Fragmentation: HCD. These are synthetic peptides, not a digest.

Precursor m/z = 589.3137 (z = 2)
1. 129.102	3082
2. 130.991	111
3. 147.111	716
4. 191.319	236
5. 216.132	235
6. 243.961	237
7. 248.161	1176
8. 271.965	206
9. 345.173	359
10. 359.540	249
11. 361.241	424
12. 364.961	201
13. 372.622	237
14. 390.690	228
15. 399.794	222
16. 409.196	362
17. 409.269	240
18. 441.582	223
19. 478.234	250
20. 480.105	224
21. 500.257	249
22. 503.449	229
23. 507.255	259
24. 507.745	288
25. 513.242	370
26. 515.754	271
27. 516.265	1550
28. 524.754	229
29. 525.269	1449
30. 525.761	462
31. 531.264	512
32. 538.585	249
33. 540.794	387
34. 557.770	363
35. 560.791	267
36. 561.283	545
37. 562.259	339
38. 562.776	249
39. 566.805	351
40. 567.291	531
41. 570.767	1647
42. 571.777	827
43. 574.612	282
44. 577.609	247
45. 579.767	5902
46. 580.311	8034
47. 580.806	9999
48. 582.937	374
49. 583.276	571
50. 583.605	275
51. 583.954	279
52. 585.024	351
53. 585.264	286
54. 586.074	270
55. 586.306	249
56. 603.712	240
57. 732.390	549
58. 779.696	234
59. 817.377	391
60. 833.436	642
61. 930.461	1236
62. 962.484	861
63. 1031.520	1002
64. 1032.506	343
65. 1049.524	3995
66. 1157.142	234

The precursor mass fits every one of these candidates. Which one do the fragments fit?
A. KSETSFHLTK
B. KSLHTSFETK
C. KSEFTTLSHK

A (KSETSFHLTK). The matched b and y ions number 15 for A, 9 for B and 9 for C.

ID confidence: confident, 99%
Ions assigned: precursor-NH3++ at 580.806, precursor-H2O++ at 580.311, y9 at 1049.524, y1-H2O at 129.102, b9++ at 516.265, y9++ at 525.269, b8 at 930.461, y2 at 248.161, b9 at 1031.520, y8 at 962.484, y1 at 147.111, y7 at 833.436, y6 at 732.390, y3 at 361.241, b7 at 817.377, b7++ at 409.196, b3 at 345.173, y9-NH3 at 1032.506, b9-NH3++ at 507.745, b9-H2O++ at 507.255, b2 at 216.132